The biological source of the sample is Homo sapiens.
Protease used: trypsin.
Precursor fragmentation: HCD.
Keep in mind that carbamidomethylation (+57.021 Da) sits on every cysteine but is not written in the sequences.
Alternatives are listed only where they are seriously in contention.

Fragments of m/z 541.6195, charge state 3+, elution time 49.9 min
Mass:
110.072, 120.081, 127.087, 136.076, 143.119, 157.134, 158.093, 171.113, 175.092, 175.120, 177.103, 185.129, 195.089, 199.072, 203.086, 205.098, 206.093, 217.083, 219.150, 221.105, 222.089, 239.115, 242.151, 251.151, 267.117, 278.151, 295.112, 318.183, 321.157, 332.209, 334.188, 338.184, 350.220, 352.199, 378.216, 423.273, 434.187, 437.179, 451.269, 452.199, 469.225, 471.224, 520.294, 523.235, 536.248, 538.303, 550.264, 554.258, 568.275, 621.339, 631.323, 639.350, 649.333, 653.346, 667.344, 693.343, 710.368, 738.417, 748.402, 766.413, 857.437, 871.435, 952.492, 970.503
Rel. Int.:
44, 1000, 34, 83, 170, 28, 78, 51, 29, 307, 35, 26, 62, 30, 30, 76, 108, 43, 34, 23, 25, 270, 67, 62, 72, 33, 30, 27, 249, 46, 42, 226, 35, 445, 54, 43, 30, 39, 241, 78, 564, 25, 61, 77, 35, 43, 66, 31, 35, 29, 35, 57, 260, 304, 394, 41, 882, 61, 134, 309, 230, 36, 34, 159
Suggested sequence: THLVSEVFGIAMYR
Confidence in the match: 99%
Mods: none | Precursor error: +4.9 ppm | Matched intensity: 91% | Backbone bonds with an ion: 11 of 13 | Protein's organism: Homo sapiens | Stretches of unproven order: T1-H2, I10-A11
Assignments: 120.081 F immonium, 710.368 y6, 469.225 y3, 352.199 b3, 667.344 b6, 766.413 b7, 175.120 y1, 653.346 y5, 239.115 b2, 649.333 b6-H2O, 321.157 y2-NH3, 451.269 b4, 857.437 y7, 338.184 y2, 143.119 GI-CO internal, 970.503 b9, 748.402 b7-H2O, 136.076 Y immonium, 452.199 y3-NH3, 158.093 y1-NH3, 523.235 y4-NH3, 205.098 FG internal, 267.117 MY-CO internal, 242.151 GIA internal, 251.151 HL internal, 520.294 b5-H2O, 738.417 a7, 639.350 a6, 171.113 GI internal, 110.072 H immonium, 538.303 b5, 217.083 SE internal, 423.273 a4, 334.188 b3-H2O, 693.343 y6-NH3, 350.220 HLV internal, 177.103 FG-CO internal, 952.492 b9-H2O, 295.112 MY internal, 199.072 SE-H2O internal, 203.086 AM internal, 175.092 AM-CO internal, 157.134 IA-CO internal, 318.183 FGI internal, 185.129 IA internal, 221.105 b2-H2O